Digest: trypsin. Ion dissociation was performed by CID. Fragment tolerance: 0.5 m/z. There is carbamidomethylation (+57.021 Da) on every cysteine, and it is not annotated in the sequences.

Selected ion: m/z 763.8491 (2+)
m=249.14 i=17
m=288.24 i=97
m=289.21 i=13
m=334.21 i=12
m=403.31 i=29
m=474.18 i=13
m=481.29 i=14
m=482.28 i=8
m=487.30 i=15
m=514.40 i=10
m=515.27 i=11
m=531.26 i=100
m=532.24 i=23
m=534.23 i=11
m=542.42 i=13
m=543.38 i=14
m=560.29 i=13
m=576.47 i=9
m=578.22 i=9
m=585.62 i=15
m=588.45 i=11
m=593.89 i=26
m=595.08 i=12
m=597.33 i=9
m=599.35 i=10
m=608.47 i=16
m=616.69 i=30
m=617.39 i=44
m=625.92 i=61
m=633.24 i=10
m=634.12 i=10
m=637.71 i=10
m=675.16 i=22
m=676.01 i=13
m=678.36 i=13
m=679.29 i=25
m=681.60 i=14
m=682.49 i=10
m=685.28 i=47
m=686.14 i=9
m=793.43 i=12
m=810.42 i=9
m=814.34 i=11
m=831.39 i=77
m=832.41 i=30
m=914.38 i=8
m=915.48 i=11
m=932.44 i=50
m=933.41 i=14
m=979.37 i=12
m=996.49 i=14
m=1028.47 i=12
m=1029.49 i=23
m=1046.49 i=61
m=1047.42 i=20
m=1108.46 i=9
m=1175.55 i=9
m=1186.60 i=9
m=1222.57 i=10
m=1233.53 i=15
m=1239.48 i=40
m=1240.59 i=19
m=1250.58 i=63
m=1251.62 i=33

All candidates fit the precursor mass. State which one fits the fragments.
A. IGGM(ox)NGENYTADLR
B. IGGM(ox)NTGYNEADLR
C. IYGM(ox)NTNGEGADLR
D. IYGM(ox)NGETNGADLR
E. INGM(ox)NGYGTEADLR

Candidate C, IYGM(ox)NTNGEGADLR. Tally of matched b and y ions: 7 for A, 7 for B, 16 for C, 14 for D and 4 for E.

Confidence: 99%
Fragment ions: 288.24 (y2), 403.31 (y3), 474.18 (y4), 531.26 (y5), 831.39 (y8), 932.44 (y9), 1046.49 (y10), 597.33 (y11++), 1250.58 (y12), 625.92 (y12++), 334.21 (b3), 481.29 (b4), 810.42 (b7), 996.49 (b9), 1239.48 (b12), 814.34 (y8-NH3), 1028.47 (y10-H2O), 1029.49 (y10-NH3), 1175.55 (y11-H2O), 1233.53 (y12-NH3), 578.22 (b5-NH3), 678.36 (b6-H2O), 679.29 (b6-NH3), 979.37 (b9-NH3), 249.14 (a2), 532.24 (y5 isotope), 832.41 (y8 isotope), 933.41 (y9 isotope), 1047.42 (y10 isotope), 1240.59 (b12 isotope), 1251.62 (y12 isotope)